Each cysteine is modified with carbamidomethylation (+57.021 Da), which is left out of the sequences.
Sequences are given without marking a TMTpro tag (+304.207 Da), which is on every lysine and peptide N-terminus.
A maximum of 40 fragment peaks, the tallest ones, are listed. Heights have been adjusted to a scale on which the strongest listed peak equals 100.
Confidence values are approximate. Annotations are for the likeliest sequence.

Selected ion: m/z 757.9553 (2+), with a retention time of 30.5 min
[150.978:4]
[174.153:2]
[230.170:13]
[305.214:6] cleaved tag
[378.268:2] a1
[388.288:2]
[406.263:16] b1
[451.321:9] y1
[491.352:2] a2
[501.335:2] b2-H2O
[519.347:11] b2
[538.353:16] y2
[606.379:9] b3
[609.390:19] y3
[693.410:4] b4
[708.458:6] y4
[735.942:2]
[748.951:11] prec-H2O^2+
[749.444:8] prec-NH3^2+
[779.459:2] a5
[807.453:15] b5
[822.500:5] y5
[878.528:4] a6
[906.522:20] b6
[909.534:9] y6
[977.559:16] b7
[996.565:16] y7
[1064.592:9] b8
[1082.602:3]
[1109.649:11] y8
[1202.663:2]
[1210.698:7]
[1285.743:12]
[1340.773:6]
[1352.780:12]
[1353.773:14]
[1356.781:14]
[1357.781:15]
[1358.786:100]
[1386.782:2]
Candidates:
1. TISSNVASK (99%)
Elemental formula: C53[13C]14H117N13[15N]4O21 | Calculated monoisotopic mass: 1513.8961 Da | Share of listed intensity explained: 52% | From protein: Keratin, type II cytoskeletal 2 epidermal (KRT2, P35908) | Neutral mass: 1513.896 Da | Peptide ends: one end was not made by the enzyme

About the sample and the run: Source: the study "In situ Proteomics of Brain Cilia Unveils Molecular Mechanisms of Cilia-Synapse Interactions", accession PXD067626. Organism of origin: Mus musculus. Sample conditions: extract: streptavidin-enriched biotinylated proteins; fraction: fraction 7. Proteins were proteolysed with trypsin. Method used for fragmentation: HCD.